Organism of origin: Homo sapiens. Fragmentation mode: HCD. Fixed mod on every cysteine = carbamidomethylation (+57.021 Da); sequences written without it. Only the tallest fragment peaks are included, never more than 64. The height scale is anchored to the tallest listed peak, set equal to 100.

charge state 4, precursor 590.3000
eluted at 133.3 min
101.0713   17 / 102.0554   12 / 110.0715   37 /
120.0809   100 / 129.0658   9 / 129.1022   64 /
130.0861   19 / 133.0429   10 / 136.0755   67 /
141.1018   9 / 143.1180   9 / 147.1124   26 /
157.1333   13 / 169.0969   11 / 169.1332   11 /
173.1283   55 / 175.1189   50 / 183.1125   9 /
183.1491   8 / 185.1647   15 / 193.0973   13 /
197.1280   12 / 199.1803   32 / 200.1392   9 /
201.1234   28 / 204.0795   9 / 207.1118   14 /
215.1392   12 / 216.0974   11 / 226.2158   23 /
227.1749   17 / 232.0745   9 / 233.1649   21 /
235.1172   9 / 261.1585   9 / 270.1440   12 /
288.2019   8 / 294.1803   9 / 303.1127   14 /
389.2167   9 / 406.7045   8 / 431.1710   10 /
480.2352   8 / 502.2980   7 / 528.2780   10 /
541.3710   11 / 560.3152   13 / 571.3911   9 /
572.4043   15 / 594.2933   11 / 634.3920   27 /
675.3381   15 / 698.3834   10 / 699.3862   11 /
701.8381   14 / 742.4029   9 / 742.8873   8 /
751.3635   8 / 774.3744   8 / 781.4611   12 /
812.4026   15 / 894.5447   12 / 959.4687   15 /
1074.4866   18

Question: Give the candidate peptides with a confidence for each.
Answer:
* SICAAQILVTNLDFHDEQKR [0.99]

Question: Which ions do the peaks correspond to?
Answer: 120.0809 immonium F, 173.1283 a(2), 175.1189 y(1), 110.0715 immonium H, 201.1234 b(2), 1074.4866 y(8), 101.0713 immonium Q, 812.4026 y(6), 675.3381 y(5), 959.4687 y(7), 701.8381 y(11) 2+, 303.1127 int CAA, 560.3152 y(4), 102.0554 immonium E, 594.2933 y(9) 2+, 133.0429 immonium C(cam), 431.1710 int CAAQ, 183.1125 b(2)-H2O, 480.2352 y(7) 2+, 406.7045 y(6) 2+

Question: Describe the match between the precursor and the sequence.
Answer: The calculated m/z is 590.3022, so the error is -3.8 ppm.

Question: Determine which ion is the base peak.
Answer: The ion at m/z 120.0809 is immonium F, corresponding to the immonium ion of phenylalanine.

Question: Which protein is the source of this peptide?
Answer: Delta-1-pyrroline-5-carboxylate synthase (ALDH18A1, P54886), residues 181 to 200.

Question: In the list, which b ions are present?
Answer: b2.